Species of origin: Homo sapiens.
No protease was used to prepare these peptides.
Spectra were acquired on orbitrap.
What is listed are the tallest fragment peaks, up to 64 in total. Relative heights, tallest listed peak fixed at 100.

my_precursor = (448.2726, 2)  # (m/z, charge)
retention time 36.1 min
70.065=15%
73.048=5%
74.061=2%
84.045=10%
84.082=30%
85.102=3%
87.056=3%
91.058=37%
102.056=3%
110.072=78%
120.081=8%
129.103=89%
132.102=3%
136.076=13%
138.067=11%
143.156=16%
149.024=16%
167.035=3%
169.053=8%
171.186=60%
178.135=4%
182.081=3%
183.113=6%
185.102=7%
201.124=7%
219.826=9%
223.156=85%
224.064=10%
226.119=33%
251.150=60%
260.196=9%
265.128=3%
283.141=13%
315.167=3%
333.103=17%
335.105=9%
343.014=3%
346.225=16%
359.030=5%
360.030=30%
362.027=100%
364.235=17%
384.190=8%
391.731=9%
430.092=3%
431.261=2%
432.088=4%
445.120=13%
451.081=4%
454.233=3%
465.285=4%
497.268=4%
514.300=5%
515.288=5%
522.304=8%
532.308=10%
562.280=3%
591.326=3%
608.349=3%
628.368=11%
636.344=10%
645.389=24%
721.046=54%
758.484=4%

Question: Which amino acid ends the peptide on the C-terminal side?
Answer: Leucine or isoleucine [L/I].

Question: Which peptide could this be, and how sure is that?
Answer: HIITGNKI (very high, 99%)

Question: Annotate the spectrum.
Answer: a2 at 223.156, imm(H) at 110.072, b2 at 251.150, imm(K-17) at 84.082, y6 at 645.389, b3 at 364.235, b3-18 at 346.225, y6-17 at 628.368, y5 at 532.308, b6 at 636.344, y2 at 260.196, b5 at 522.304, y5-18 at 514.300, y7 at 758.484, b4 at 465.285, imm(N) at 87.056, y1 at 132.102, a6 at 608.349, y4 at 431.261, imm(T) at 74.061